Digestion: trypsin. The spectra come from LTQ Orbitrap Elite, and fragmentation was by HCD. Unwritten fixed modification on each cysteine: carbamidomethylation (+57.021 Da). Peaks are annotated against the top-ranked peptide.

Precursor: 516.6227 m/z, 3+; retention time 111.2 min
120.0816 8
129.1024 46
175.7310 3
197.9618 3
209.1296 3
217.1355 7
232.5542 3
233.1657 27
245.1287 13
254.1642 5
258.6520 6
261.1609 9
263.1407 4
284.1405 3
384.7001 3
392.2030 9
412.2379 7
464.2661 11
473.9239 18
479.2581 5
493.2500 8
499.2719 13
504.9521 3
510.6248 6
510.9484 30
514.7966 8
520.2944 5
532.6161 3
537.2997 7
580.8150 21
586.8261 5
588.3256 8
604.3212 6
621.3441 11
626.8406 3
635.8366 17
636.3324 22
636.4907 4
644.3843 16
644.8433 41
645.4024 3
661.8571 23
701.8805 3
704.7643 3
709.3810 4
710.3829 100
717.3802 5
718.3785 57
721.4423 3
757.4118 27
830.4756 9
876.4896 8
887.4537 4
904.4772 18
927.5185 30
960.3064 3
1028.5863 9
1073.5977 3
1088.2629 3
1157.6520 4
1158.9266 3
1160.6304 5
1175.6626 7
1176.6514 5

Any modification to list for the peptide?
No.

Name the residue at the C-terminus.
F, phenylalanine.

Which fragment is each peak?
263.1407 is y2 +PF, 258.6520 is y4++ +PR, 644.3843 is y5 +K, 830.4756 is y6 +W, 927.5185 is y7 +P, 464.2661 is y7++, 1028.5863 is y8 +T, 514.7966 is y8++, 1175.6626 is y9 +F, 588.3256 is y9++, 661.8571 is y10++ +F, 710.3829 is y11++ +P, 473.9239 is y11+++, 520.2944 is b4, 621.3441 is b5 +T, 718.3785 is b6 +P, 904.4772 is b7 +W, 245.1287 is y2-H2O, 499.2719 is y4-NH3, 1157.6520 is y9-H2O, 701.8805 is y11-NH3++, 209.1296 is b2-NH3, 604.3212 is b5-NH3, 887.4537 is b7-NH3, 510.6248 is precursor-H2O+++, 510.9484 is precursor-NH3+++, 254.1642 is internal PR, 284.1405 is internal PW, 412.2379 is internal PWK, 493.2500 is internal PFFT, 120.0816 is Imm-F

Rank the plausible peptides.
1. KPFFTPWKPRPF, probability 99%